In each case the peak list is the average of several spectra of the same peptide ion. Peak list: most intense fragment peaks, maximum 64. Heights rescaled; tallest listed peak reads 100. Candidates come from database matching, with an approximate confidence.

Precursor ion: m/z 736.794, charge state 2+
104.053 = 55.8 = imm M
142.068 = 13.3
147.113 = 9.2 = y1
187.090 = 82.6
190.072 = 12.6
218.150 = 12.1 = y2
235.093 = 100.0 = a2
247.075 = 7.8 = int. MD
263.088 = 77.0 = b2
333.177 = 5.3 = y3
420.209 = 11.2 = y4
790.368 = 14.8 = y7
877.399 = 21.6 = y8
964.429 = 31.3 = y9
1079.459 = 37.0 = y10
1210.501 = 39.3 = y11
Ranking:
1) MMMDSSNQQSN[Deamidated]AK (confidence 98%)
Modified residues: deamidation on N11
Monoisotopic mass: 1471.5742 Da
Taxon: Escherichia coli
Residues the ladder does not order: N7-Q9

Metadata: The sample was taken from Escherichia coli. Note that fragmentation was by HCD.